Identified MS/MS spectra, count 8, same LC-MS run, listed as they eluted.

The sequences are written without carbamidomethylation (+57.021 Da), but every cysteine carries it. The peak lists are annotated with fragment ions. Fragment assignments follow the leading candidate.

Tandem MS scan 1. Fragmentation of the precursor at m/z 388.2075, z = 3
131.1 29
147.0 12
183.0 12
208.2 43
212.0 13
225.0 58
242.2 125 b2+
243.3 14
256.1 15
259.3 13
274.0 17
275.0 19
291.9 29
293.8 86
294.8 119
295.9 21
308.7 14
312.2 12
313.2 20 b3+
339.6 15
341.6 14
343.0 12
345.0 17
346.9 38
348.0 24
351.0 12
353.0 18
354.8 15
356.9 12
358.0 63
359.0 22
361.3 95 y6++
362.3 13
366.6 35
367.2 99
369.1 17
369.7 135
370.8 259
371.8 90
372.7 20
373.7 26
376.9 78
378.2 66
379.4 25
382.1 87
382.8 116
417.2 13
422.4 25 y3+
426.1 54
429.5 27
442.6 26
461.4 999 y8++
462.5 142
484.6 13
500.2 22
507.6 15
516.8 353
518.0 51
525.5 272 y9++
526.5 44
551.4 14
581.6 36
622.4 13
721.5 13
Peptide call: LQAEVAEM[Oxidation]KK
Match probability: 99%
Matched intensity: 36% | Protein match: Kinesin-like protein KIF21B (Kif21b, Q9QXL1) | Protein's organism: Mus musculus

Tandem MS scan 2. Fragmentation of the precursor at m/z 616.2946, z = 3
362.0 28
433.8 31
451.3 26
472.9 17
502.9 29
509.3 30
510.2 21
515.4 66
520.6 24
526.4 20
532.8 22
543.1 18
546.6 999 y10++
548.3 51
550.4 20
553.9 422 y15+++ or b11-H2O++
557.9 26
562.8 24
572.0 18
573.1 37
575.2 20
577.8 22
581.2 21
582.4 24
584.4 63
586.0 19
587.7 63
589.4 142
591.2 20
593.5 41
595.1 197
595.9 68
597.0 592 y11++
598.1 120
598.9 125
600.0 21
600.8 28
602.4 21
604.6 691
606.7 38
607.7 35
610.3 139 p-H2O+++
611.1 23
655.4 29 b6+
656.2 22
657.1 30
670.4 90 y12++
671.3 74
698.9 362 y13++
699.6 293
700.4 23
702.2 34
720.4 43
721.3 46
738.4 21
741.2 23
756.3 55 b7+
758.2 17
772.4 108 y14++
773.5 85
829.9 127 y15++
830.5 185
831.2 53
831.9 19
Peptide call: STDM[Oxidation]GFTPPSSPPTRPR
Match probability: 90%
Matched intensity: 47% | Protein match: Kinesin-like protein KIF21B (Kif21b, Q9QXL1) | Protein's organism: Mus musculus

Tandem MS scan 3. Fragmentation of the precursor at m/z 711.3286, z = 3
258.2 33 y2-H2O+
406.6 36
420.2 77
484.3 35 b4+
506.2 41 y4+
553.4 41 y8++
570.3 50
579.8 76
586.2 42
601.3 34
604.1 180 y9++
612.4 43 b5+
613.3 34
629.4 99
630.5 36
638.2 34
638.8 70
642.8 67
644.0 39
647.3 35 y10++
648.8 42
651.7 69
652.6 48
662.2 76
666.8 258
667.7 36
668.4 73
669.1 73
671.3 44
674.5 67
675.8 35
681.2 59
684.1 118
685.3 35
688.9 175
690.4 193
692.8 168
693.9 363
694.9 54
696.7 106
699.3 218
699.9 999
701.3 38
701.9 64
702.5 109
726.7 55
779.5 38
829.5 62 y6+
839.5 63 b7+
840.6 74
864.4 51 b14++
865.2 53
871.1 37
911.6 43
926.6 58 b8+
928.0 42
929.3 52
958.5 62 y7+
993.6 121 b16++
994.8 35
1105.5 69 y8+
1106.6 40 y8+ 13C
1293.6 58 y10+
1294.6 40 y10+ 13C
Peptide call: DRVLQNLSTM[Oxidation]ECYTEEK
Match probability: 99%
Matched intensity: 18% | Protein match: Kinesin-like protein KIF21B (Kif21b, Q9QXL1) | Protein's organism: Mus musculus

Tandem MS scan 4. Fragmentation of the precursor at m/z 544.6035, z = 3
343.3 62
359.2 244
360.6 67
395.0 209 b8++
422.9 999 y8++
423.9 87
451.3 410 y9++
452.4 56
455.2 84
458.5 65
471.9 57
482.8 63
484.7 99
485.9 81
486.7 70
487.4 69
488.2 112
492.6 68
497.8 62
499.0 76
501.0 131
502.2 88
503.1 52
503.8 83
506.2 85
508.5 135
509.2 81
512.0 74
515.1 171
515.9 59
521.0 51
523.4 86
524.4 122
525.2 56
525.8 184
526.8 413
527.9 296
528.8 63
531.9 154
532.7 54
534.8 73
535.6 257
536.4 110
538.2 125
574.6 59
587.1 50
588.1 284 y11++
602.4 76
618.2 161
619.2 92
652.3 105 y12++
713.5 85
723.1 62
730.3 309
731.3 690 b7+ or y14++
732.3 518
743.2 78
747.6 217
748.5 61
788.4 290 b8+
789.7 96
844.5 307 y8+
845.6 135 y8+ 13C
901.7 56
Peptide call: AVSAECLGPPLDSSTK
Match probability: 90%
Matched intensity: 35% | Protein match: Kinesin-like protein KIF21B (Kif21b, Q9QXL1) | Protein's organism: Mus musculus

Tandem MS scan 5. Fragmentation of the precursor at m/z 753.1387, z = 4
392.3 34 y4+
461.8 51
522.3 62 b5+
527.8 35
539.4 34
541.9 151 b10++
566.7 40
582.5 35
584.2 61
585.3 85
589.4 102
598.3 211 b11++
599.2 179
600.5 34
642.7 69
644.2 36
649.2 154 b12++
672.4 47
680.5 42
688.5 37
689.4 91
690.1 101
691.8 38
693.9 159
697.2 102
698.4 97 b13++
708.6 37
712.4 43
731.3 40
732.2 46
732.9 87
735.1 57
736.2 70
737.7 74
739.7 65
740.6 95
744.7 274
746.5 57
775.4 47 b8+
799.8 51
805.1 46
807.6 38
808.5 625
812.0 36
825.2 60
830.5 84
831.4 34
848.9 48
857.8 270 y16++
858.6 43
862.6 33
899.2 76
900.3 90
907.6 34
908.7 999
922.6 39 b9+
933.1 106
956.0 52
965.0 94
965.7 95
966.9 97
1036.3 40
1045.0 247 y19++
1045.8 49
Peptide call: LTGHIGPVM[Oxidation]CLTVTQTSNQHDLVVTGSK
Match probability: 90%
Matched intensity: 20% | Protein match: Kinesin-like protein KIF21B (Kif21b, Q9QXL1) | Protein's organism: Mus musculus

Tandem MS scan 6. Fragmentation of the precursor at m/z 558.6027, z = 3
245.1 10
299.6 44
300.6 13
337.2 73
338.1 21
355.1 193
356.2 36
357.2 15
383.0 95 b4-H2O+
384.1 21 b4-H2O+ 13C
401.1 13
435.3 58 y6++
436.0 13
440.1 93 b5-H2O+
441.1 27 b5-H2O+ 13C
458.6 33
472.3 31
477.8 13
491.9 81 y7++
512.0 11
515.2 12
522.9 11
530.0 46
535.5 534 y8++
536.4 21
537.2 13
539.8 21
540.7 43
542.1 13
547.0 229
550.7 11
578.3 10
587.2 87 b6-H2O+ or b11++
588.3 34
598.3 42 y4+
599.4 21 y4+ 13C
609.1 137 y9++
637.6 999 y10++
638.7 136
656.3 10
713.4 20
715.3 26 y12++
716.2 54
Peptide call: EDGVGFSIRDPYYR
Match probability: 99%
Matched intensity: 65% | Protein match: Kinesin-like protein KIF21B (Kif21b, Q9QXL1) | Protein's organism: Mus musculus

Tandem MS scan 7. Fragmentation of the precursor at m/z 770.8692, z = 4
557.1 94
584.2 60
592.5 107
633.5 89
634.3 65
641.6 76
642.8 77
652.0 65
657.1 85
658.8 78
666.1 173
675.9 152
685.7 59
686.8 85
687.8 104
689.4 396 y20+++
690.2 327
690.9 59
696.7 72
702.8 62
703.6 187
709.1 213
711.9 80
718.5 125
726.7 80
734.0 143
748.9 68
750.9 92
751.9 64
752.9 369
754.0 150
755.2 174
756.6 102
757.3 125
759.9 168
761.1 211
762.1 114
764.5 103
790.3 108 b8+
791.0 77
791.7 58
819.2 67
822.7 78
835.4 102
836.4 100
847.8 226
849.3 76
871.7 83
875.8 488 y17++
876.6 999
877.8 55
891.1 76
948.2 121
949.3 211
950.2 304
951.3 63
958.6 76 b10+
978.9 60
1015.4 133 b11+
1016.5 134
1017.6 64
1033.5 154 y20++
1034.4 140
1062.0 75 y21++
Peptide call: NPYSLGASPAGPAFGGSPATSM[Oxidation]EDASEVIRK
Match probability: 90%
Matched intensity: 16% | Protein match: Kinesin-like protein KIF21B (Kif21b, Q9QXL1) | Protein's organism: Mus musculus

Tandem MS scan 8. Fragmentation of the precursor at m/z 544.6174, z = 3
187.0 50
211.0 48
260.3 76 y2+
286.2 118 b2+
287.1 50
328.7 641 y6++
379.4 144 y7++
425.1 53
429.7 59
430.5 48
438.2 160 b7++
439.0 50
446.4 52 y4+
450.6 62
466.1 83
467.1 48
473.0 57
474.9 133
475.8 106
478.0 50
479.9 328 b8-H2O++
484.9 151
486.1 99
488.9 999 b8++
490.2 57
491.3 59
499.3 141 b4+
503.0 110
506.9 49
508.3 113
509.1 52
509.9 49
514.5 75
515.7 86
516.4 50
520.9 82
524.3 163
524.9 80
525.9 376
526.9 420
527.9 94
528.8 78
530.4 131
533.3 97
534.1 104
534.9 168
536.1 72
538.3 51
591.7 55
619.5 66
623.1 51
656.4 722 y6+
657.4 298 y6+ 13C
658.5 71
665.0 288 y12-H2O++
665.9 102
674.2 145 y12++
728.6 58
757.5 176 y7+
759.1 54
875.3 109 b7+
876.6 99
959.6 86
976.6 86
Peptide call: VWNVDNFTPIGEIK
Match probability: 99%
Matched intensity: 49% | Protein match: Kinesin-like protein KIF21B (Kif21b, Q9QXL1) | Protein's organism: Mus musculus

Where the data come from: The sample was obtained from Mus musculus. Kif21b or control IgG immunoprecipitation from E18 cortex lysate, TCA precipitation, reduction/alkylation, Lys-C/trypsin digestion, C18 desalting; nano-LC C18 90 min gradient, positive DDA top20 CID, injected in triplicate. Recorded for this sample: material: brain cortex; time: embryonic day 18. The proteins underwent trypsin digestion. Instrument: Orbitrap Exploris 480, CID. Low-resolution MS/MS; allow 0.5 m/z on fragment masses.